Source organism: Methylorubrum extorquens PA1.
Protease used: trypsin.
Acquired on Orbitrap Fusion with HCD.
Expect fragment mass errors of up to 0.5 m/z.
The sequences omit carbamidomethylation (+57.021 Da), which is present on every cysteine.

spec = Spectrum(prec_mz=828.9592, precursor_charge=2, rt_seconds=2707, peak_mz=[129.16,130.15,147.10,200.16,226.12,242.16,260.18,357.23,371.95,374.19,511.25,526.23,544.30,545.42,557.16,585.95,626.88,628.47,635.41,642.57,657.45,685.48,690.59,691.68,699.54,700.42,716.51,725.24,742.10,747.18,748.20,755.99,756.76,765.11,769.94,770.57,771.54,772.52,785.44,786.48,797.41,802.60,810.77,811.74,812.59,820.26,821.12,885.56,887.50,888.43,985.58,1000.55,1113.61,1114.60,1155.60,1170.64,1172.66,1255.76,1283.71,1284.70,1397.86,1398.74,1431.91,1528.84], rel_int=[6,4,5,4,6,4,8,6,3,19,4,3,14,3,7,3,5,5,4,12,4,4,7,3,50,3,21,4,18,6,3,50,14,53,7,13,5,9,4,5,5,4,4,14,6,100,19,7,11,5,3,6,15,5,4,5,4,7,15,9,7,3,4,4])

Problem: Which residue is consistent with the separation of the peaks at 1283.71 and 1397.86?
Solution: Gap: 114.15 | Match: asparagine (N) | Residue mass: 114.04

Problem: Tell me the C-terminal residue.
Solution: Residue: lysine (K).

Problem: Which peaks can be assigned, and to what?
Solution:
| m/z | ion |
|---|---|
| 147.10 | y1 +K |
| 260.18 | y2 +L |
| 374.19 | y3 +N |
| 544.30 | y5 +GI |
| 770.57 | y7 +LI |
| 885.56 | y8 +D |
| 1431.91 | y13 |
| 716.51 | y13²⁺ |
| 1528.84 | y14 +P |
| 765.11 | y14²⁺ |
| 226.12 | b2 +KP |
| 772.52 | b7 |
| 887.50 | b8 +D |
| 1113.61 | b10 +LI |
| 1170.64 | b11 +G |
| 1283.71 | b12 +I |
| 642.57 | b12²⁺ |
| 1397.86 | b13 +N |
| 699.54 | b13²⁺ |
| 129.16 | y1-H2O |
| 242.16 | y2-H2O |
| 357.23 | y3-NH3 |
| 1255.76 | a12 |
| 755.99 | b14²⁺ or y14-H2O²⁺ |
| 820.26 | prec-H2O²⁺ |
| 545.42 | y5 M+1 |
| 771.54 | y7 M+1 |
| 888.43 | b8 M+1 |
| 1114.60 | b10 M+1 |
| 1284.70 | b12 M+1 |
| 1398.74 | b13 M+1 |

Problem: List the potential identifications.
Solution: KPGMSRDDLIGINLK - very strong, 99%